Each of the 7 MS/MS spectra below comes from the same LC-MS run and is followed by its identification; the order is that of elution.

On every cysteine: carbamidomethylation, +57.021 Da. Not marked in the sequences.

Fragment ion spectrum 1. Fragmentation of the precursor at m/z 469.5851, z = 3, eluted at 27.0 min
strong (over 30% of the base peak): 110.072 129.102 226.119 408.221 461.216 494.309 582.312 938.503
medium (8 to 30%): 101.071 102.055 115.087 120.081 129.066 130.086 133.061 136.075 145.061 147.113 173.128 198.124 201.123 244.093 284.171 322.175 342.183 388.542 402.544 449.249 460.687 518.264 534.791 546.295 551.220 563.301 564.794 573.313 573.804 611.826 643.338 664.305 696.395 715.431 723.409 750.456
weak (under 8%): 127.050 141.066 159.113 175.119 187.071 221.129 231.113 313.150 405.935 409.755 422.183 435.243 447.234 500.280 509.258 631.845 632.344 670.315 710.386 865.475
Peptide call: (carb)-TVPQSQTQPLHK [confident]
PTMs: carbamylation on the N-terminus
Monoisotopic mass: 1405.7314 Da
Stretches of unproven order: P3-Q4, S5-Q6, T7-Q8, P9-L10
Matched peaks:
101.071,imm(Q)
110.072,imm(H)
129.102,y1-H2O
130.086,y1-NH3
145.061,b1
147.113,y1
226.119,b2-H2O
284.171,y2
313.150,int PQS
388.542,y10+++
494.309,y4
582.312,y10++
631.845,y11++
632.344,y11++ isotope
670.315,int PQSQTQ
723.409,y6
938.503,y8

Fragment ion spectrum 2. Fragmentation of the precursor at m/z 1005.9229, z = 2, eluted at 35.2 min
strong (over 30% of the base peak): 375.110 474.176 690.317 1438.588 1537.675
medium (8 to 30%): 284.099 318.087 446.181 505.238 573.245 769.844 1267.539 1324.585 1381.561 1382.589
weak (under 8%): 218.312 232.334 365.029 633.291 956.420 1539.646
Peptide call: (carb)-GGCGVVGGGGSCSSVGGASGGER [probable]
PTMs: carbamylation on the N-terminus
Monoisotopic mass: 2009.8280 Da
Stretches of unproven order: G1-C3, G10-V15, G17-A18, S19-R23
Matched peaks:
318.087,b3
375.110,b4
446.181,a5
474.176,b5
505.238,y5
573.245,b6
633.291,y7
690.317,y8
1267.539,y14
1381.561,y16
1438.588,y17
1537.675,y18

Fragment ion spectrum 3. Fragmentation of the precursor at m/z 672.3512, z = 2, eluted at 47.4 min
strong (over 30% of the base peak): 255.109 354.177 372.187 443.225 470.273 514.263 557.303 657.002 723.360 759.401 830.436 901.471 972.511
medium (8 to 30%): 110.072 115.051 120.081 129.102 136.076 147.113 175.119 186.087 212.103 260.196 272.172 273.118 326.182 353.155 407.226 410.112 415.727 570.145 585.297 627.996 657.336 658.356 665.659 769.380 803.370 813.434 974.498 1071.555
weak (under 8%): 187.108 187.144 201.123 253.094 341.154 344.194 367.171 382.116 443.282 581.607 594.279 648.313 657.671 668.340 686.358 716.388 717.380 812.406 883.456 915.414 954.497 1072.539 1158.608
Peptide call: (carb)-AASVAAATTSPTPR [confident]
PTMs: carbamylation on the N-terminus
Monoisotopic mass: 1342.6841 Da
Stretches of unproven order: P11-T12
Matched peaks:
115.051,b1
175.119,y1
186.087,b2
187.108,int SV
255.109,b3-H2O
272.172,y2
273.118,b3
344.194,a4
354.177,b4-H2O
372.187,b4
415.727,y8++
443.225,b5
470.273,y4
514.263,b6
557.303,y5
585.297,b7
658.356,y6
668.340,b8-H2O
759.401,y7
769.380,b9-H2O
830.436,y8
883.456,y9-H2O
901.471,y9
954.497,y10-H2O
972.511,y10
1072.539,b12
1158.608,y12

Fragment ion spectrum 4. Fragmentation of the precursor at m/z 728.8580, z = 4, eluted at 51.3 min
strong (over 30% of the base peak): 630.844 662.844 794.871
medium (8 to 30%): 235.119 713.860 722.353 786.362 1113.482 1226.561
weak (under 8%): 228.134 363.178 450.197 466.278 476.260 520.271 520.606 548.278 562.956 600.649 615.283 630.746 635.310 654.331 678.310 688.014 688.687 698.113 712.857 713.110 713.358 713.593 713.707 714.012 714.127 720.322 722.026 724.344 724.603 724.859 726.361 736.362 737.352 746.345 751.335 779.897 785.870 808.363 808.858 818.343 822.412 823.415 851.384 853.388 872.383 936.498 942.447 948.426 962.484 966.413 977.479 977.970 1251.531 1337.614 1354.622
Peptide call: RRIPVSQPGM(ox)ADPHQLFDDTSSAQSR [probable]
PTMs: oxidation on M10
Monoisotopic mass: 2911.3995 Da
Stretches of unproven order: R1-D12, S22-R26
Matched peaks:
235.119,int PH
363.178,int PHQ
476.260,int PHQL
520.271,b14+++
520.606,b14+++ isotope
548.278,y5
562.956,b15+++
600.649,b16+++
635.310,y6
654.331,b12-NH3++
662.844,b12++
688.014,b18+++
712.857,parent-CH4SO++++
713.110,parent-CH4SO++++ isotope
713.358,parent-CH4SO++++ 2nd isotope
724.603,parent-NH3++++
724.859,parent-NH3++++ isotope
726.361,b19+++
736.362,y7
746.345,y13++
779.897,b14++
785.870,y14-H2O++
786.362,y14-NH3++
794.871,y14++
851.384,y8
966.413,y9
1113.482,y10
1226.561,y11
1354.622,y12

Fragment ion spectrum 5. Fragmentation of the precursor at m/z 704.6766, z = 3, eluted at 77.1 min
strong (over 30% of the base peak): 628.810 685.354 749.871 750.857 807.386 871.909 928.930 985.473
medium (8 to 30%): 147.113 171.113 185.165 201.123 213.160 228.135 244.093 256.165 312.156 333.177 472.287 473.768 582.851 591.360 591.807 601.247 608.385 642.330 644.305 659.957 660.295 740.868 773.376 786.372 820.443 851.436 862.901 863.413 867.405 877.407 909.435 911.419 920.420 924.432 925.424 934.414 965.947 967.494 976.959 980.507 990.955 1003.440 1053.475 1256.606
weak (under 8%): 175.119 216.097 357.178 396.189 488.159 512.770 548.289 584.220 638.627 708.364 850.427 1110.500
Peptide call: (carb)-VLNEDELPSVRPEEEGEK [confident]
PTMs: carbamylation on the N-terminus
Monoisotopic mass: 2111.0019 Da
Stretches of unproven order: P8-E15, G16-E17
Matched peaks:
147.113,y1
216.097,int NE-CO
228.135,int LN
244.093,int NE
256.165,b2
333.177,y3
357.178,int LNE
628.810,y11++
685.354,y12++
740.868,y13-H2O++
749.871,y13++
807.386,y14++
862.901,y15-H2O++
871.909,y15++
920.420,y16-NH3++
928.930,y16++
976.959,y17-NH3++
985.473,y17++
1256.606,y11

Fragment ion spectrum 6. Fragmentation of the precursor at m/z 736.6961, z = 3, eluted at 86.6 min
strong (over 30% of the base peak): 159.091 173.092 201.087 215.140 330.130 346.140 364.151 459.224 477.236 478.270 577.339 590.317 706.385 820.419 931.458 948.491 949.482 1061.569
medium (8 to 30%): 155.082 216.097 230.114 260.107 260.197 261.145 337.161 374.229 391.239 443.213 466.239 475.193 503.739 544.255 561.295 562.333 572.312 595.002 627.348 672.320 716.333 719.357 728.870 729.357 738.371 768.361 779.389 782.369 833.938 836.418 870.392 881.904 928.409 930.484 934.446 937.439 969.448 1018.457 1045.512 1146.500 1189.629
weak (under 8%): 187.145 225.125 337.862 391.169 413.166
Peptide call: AEELTQTNMQLQNEVSMLK picked at isotope +1 [probable]
PTMs: none
Monoisotopic mass: 2206.0610 Da
Stretches of unproven order: A1-E2, T5-Q6, T7-M9, L18-K19
Matched peaks:
173.092,a2
187.145,int LT-CO
201.087,b2
215.140,int LT
216.097,int TN
230.114,int TQ
260.107,int MQ
260.197,y2
330.130,b3
391.239,y3
443.213,b4
478.270,y4
577.339,y5
672.320,b6
706.385,y6
820.419,y7
870.392,b8-NH3
930.484,y8-H2O
931.458,y8-NH3
948.491,y8
1018.457,b9
1061.569,y9
1146.500,b10
1189.629,y10

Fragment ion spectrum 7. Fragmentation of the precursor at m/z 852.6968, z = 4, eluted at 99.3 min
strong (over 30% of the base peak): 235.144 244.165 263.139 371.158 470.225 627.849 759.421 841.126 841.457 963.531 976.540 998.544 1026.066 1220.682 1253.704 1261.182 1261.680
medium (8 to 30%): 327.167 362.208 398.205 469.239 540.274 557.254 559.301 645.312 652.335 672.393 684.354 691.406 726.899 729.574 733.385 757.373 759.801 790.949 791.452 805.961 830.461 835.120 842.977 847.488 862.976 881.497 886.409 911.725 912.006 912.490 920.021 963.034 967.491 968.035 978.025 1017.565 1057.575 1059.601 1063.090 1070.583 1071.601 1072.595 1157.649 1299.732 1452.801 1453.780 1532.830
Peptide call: DSPAVSLSEPATQQASLDVEKPVGVAASLSDIPK picked at isotope +1 [probable]
PTMs: none
Monoisotopic mass: 3405.7515 Da
Stretches of unproven order: D1-A4, L7-S8, P10-Q14, S16-L17, D18-E20, P22-V23, G24-A26, S30-I32, P33-K34
Matched peaks:
244.165,y2
371.158,b4
398.205,int PATQ
470.225,b5
557.254,b6
559.301,y5
652.335,b7-H2O
672.393,y6
691.406,y14++
757.373,b8
759.421,y7
830.461,y8
841.126,y25+++
841.457,y25+++ isotope
862.976,y17++
886.409,b9
963.034,y19++
963.531,y19++ isotope
998.544,y20++
1057.575,y11
1253.704,y13
1261.182,y25++
1261.680,y25++ isotope

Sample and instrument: The sample is from Homo sapiens. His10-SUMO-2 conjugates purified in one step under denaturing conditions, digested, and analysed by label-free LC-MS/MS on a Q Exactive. Sample conditions: strain: U2OS; extract: His10-SUMO-2 conjugate purification (denaturing). The protease used was trypsin. Fragmented by HCD.